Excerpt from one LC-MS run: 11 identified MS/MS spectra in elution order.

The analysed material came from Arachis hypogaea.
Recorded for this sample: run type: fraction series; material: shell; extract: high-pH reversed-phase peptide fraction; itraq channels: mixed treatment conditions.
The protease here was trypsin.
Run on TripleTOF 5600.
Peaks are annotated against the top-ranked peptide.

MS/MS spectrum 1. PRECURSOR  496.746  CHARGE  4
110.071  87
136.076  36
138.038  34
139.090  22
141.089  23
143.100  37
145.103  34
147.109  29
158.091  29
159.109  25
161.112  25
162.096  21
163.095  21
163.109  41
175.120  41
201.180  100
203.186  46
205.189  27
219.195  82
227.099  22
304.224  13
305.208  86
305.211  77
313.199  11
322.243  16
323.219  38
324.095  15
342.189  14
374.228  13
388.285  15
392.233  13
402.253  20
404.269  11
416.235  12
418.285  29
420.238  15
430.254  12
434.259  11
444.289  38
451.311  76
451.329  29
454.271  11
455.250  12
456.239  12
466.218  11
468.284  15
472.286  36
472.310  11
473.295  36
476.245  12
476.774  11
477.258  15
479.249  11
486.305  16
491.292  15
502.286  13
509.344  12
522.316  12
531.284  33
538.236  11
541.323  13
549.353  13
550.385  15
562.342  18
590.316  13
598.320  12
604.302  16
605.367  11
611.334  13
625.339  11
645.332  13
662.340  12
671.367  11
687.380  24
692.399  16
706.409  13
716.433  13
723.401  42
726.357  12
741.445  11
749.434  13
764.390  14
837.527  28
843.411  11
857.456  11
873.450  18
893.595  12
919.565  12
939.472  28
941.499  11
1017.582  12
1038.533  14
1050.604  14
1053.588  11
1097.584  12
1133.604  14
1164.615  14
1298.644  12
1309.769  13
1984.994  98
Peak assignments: 175.120: y1, 531.284: y4, 687.380: y5, 723.401: b3, 939.472: b5, 1038.533: b6, 158.091: y1-NH3, 305.208: cleaved tag
Rank 1: (itraq8)-RFDSEVSGDREVQR
Conf.: probable
Molecular formula: C75[13C]7H134N27[15N]O29
Calculated mass: 1983.0077 Da
Bonds covered: 6 of 13
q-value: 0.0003

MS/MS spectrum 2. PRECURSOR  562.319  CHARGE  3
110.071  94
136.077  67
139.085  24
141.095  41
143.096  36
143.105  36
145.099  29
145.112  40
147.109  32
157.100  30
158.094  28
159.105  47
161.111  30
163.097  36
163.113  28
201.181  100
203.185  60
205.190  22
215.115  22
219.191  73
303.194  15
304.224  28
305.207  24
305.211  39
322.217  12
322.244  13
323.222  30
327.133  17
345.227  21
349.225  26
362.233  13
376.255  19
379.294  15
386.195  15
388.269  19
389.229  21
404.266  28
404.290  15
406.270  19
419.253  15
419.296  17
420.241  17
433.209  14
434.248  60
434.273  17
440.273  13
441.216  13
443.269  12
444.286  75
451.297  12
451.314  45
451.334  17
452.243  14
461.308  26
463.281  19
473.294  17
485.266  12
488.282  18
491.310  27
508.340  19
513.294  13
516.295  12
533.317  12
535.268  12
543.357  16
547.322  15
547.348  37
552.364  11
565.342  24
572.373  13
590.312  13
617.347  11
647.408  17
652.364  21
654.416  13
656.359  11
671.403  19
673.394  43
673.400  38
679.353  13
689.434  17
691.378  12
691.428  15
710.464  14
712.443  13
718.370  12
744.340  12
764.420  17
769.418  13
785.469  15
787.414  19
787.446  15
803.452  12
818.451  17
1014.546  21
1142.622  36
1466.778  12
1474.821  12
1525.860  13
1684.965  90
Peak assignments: 345.227: y3, 444.286: y4, 543.357: y5, 785.469: y7, 461.308: b1, 673.394: b3, 787.446: b4, 1014.546: b6, 1142.622: b7, 158.094: y1-NH3, 215.115: y2-NH3, 656.359: b3-NH3, 769.418: b4-H2O, 305.211: cleaved tag
Rank 1: (itraq8)-RPDNLNQVVIGR
Conf.: probable
Molecular formula: C65[13C]7H125N24[15N]O21
Calculated mass: 1683.9687 Da
Bonds covered: 8 of 11
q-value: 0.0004

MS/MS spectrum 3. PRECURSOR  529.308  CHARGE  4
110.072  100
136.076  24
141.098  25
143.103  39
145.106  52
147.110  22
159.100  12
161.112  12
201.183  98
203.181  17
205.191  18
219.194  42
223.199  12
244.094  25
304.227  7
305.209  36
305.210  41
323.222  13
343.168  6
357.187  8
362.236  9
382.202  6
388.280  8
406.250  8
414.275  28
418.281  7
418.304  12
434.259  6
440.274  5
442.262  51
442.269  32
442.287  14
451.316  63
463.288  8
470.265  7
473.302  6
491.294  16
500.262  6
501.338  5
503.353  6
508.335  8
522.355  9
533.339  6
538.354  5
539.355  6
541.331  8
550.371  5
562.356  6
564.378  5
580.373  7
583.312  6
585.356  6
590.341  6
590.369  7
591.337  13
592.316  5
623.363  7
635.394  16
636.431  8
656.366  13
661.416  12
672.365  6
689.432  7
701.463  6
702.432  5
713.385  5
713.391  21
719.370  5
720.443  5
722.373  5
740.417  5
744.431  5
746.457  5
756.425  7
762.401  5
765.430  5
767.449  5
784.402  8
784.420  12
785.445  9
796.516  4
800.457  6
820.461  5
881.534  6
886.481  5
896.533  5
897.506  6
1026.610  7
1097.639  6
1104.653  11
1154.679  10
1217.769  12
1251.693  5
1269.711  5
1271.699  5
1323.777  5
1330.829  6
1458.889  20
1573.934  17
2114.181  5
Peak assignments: 451.316: y1, 538.354: y2, 635.394: y3, 1104.653: y7, 1217.769: y8, 1330.829: y9, 1458.889: y11, 1573.934: y12, 442.269: b1, 541.331: b2, 656.366: b3, 713.391: b4, 784.420: b5, 897.506: b6, 414.275: a1, 756.425: a5, 244.094: DGA internal, 110.072: immonium H, 305.210: cleaved tag
Rank 1: (itraq8)-HVDGALLALREPSK(itraq8)
Conf.: secure
Molecular formula: C80[13C]14H160N26[15N]2O26
Calculated mass: 2113.2469 Da
Bonds covered: 10 of 13
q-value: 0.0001

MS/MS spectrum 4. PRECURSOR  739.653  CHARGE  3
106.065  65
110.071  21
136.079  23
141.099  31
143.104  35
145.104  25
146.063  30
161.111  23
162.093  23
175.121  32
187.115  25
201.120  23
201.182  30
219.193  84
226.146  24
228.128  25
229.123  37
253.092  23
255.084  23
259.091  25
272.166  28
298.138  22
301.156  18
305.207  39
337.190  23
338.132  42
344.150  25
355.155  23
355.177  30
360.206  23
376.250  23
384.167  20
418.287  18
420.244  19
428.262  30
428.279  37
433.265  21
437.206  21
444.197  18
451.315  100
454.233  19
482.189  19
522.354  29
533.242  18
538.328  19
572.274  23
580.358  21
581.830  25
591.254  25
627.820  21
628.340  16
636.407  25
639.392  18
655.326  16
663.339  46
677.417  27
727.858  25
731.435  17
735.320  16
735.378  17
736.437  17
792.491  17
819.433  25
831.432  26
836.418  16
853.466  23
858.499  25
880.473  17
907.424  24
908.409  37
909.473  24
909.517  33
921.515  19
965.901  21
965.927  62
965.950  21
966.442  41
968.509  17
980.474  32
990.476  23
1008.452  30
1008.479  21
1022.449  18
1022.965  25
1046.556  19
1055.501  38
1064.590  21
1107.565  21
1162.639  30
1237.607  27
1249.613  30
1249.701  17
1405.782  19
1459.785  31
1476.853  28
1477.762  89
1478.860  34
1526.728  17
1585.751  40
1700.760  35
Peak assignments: 175.121: y1, 428.279: y3, 627.820: y11++, 663.339: y12++, 727.858: y13++, 1585.751: y14, 1700.760: y15, 908.409: y16++, 965.927: y17++, 1022.449: y18++, 980.474: y8-NH3, 1237.607: y11-NH3, 146.063: a1, 110.071: immonium H
Rank 1: (ac)-MIDDDMEAGSLGPYHDRPR
Conf.: secure
Molecular formula: C92H141N27O33S2
Calculated mass: 2215.9627 Da
Bonds covered: 10 of 18
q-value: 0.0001

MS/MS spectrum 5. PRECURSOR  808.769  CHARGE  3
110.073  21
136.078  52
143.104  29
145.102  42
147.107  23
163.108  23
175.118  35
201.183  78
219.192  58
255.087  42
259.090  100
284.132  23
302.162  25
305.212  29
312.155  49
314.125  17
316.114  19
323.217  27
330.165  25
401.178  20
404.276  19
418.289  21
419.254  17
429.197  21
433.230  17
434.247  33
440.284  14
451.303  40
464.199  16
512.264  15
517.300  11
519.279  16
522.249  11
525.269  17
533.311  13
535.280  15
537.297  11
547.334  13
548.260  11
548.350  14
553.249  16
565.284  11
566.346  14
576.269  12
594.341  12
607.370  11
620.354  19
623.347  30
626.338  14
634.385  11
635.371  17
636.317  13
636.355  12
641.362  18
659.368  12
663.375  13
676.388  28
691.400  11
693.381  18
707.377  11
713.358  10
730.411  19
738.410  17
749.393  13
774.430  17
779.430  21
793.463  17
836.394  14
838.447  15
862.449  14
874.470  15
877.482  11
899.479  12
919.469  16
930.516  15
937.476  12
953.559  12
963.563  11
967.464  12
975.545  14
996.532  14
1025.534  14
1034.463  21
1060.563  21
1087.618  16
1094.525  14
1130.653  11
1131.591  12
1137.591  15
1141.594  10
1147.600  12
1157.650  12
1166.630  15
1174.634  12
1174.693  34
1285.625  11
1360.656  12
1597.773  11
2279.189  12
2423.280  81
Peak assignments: 175.118: y1, 623.347: y5, 1174.693: y10, 730.411: y12++, 838.447: y14++, 930.516: y16++, 434.247: b1, 565.284: b2, 636.317: b3, 1094.525: b7, 535.280: y4-NH3, 1157.650: y10-NH3, 537.297: a2, 136.078: immonium Y, 305.212: cleaved tag
Rank 1: (itraq8)-EMAISEERPVLIEALTYR
Conf.: probable
Molecular formula: C100[13C]7H178N27[15N]O33S
Calculated mass: 2423.3037 Da
Bonds covered: 9 of 17
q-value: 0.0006
Protein's organism: Arachis hypogaea

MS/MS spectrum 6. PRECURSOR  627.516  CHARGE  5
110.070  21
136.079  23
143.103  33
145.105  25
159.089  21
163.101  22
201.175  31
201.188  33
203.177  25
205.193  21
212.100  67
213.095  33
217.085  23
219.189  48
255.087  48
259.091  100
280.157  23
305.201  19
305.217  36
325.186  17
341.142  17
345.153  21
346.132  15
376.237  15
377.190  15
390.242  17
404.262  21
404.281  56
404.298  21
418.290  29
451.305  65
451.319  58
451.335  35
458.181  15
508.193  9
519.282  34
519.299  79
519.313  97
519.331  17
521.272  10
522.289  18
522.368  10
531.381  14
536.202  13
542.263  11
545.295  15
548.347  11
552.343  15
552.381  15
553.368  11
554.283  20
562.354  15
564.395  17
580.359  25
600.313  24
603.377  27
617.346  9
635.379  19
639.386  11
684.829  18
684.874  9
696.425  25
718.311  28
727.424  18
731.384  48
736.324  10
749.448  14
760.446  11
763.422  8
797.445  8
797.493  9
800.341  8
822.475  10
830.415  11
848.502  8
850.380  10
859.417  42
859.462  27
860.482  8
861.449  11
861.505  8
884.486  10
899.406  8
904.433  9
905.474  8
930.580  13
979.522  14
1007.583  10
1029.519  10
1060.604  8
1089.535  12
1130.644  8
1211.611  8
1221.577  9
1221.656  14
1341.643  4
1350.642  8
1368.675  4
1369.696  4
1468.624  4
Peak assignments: 451.319: y1, 639.386: y3, 696.425: y4, 884.486: y6, 404.281: b1, 519.313: b2, 731.384: b4, 859.462: b5, 1368.675: b9, 1211.611: y9-H2O, 1089.535: b7-H2O, 1350.642: b9-H2O
Rank 1: (itraq8)-VDPDQFTNFVIPNLSEESTGSTK(itraq8)
Conf.: probable
Molecular formula: C124[13C]14H217N33[15N]2O47
Calculated mass: 3132.6076 Da
Bonds covered: 9 of 22
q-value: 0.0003

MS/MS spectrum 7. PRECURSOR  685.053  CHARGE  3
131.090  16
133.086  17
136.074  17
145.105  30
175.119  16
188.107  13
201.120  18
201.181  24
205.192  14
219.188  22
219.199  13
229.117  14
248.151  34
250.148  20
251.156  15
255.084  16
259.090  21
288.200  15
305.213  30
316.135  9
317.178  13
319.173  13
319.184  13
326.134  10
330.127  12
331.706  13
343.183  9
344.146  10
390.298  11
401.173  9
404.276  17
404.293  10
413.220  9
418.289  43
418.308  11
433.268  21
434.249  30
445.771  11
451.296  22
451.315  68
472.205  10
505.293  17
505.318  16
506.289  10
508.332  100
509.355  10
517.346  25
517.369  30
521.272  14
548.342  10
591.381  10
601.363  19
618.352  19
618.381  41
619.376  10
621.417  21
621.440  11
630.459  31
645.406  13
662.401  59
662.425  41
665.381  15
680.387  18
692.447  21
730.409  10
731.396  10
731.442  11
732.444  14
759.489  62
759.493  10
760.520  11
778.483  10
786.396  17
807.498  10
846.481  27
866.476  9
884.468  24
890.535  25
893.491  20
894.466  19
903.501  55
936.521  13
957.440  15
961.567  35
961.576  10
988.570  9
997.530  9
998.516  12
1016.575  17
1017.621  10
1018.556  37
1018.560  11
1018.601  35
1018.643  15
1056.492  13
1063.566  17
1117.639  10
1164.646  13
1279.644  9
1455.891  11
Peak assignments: 451.315: y1, 662.425: y3, 331.706: y3++, 890.535: y5, 445.771: y5++, 434.249: b1, 505.293: b2, 618.381: b3, 731.442: b4, 846.481: b5, 903.501: b6, 1016.575: b7, 548.342: y2-NH3, 305.213: cleaved tag
Rank 1: (itraq8)-EAIIDGLFDLPNK(itraq8)
Conf.: secure
Molecular formula: C80[13C]14H153N21[15N]2O27
Calculated mass: 2052.1717 Da
Bonds covered: 10 of 12
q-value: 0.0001

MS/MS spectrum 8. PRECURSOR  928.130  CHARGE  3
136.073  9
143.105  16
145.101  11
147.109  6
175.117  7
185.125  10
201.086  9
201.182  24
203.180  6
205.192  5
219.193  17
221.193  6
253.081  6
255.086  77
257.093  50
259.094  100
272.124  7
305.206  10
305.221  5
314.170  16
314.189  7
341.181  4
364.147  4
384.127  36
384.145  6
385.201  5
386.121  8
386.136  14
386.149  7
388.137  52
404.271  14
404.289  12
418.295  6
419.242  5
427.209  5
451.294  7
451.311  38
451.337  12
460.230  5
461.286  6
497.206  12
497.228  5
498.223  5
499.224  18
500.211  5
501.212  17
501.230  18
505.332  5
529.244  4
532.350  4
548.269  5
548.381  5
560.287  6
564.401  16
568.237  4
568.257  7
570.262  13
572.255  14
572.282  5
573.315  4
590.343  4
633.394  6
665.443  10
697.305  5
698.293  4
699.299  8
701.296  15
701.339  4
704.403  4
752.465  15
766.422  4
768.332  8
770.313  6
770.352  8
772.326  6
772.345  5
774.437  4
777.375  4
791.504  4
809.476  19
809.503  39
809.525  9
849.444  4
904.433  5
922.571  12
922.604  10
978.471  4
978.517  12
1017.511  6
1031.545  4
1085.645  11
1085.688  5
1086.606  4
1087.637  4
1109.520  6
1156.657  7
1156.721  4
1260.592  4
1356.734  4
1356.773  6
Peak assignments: 175.117: y1, 560.287: y5, 904.433: y8, 1017.511: y9, 404.289: b1, 505.332: b2, 633.394: b4, 978.517: b7
Rank 1: (itraq8)-VTGASEEMISTLNQLQSEAENAR
Conf.: probable
Molecular formula: C107[13C]7H192N33[15N]O44S
Calculated mass: 2781.3758 Da
Bonds covered: 8 of 22
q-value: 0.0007
Protein's organism: Arachis hypogaea

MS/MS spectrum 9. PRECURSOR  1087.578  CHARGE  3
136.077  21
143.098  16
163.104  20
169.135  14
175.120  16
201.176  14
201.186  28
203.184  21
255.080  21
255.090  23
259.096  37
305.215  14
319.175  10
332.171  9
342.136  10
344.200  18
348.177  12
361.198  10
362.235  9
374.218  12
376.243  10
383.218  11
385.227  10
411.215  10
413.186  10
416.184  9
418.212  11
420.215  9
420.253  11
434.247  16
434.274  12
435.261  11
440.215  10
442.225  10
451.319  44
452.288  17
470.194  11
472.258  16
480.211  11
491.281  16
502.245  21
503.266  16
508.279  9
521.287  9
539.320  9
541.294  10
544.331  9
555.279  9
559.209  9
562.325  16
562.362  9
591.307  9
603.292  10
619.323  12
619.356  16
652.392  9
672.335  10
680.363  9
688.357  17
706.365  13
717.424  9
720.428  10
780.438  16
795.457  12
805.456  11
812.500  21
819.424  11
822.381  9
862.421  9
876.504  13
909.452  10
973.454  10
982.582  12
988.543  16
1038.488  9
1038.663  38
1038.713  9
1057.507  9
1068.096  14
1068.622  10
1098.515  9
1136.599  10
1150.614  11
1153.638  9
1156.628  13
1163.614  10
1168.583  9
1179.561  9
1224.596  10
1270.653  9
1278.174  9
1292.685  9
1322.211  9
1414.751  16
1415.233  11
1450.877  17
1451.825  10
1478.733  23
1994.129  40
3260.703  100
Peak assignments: 175.120: y1, 812.500: y8, 1038.663: y10, 1450.877: y14, 1994.129: y18, 1136.599: y20++, 1278.174: y22++, 434.247: b1, 491.281: b2, 619.323: b3, 706.365: b4, 1168.583: b17++, 472.258: y5-NH3, 795.457: y8-NH3, 619.356: y12-NH3++, 717.424: y14-NH3++, 988.543: y18-H2O++, 688.357: b4-H2O, 3260.703: precursor, 539.320: PLIASG internal, 136.077: immonium Y, 305.215: cleaved tag
Rank 1: (itraq8)-EGQSPWYDNLC(cam)RPVTDLLPLIASGVR
Conf.: probable
Molecular formula: C138[13C]7H230N39[15N]O43S
Calculated mass: 3259.6966 Da
Bonds covered: 11 of 25
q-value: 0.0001
Protein's organism: Arachis hypogaea

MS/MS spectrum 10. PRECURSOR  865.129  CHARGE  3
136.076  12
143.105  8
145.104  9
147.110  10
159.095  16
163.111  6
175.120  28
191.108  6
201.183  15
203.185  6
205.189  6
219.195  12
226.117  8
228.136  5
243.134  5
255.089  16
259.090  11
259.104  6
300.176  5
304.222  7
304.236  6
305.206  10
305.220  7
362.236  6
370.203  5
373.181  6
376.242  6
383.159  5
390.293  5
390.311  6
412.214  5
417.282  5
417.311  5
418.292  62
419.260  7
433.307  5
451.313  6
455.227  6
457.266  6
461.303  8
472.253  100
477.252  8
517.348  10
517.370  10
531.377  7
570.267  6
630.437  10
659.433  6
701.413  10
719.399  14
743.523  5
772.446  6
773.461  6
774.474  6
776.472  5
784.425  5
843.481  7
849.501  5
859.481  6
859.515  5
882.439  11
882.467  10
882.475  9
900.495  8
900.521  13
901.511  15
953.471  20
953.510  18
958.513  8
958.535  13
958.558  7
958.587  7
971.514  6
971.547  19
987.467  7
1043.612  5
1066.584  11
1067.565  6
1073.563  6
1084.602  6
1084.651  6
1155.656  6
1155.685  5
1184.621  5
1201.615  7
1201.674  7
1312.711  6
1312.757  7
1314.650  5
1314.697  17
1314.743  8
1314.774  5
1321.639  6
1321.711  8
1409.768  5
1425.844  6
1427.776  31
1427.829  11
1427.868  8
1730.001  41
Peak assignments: 175.120: y1, 701.413: y5, 772.446: y6, 843.481: y7, 900.495: y8, 971.547: y9, 1155.656: y11, 719.399: b4, 882.467: b5, 953.510: b6, 1066.584: b7, 859.481: precursor-NH3+++, 136.076: immonium Y
Rank 1: (itraq8)-AQTNYALEGSVAIAGAAVQWLR
Conf.: secure
Molecular formula: C109[13C]7H185N32[15N]O34
Calculated mass: 2592.3967 Da
Bonds covered: 11 of 21
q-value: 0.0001

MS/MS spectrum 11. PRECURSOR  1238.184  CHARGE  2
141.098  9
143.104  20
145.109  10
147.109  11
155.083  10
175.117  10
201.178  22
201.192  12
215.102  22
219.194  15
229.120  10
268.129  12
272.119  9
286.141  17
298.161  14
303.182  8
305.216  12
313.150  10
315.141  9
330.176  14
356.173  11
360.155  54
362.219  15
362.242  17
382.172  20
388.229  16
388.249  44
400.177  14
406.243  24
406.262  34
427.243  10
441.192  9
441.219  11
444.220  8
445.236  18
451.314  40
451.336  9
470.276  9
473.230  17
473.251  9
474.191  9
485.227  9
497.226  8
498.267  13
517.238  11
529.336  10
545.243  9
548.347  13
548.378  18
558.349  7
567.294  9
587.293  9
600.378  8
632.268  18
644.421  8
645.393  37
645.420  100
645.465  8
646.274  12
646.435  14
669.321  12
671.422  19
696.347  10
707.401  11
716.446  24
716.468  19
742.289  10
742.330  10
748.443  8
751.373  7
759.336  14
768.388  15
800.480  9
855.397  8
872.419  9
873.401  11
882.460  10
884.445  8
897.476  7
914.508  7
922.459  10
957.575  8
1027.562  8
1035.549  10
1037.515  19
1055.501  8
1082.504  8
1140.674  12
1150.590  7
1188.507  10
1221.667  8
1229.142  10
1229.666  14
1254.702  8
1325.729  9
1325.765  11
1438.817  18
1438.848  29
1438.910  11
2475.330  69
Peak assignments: 175.117: y1, 303.182: y3, 529.336: y5, 600.378: y6, 671.422: y7, 914.508: y9, 1140.674: y11, 1254.702: y12, 1325.765: y13, 1438.848: y14, 1035.549: y21++, 406.262: b1, 707.401: b4, 1037.515: b8, 1150.590: b9, 897.476: y9-NH3, 1229.666: precursor-NH3++, 2475.330: precursor
Rank 1: (itraq8)-TPGFSGADLANLLNEAAILAGR
Conf.: secure
Molecular formula: C102[13C]7H179N30[15N]O34
Calculated mass: 2474.3436 Da
Bonds covered: 12 of 21
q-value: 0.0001
Protein's organism: Arachis hypogaea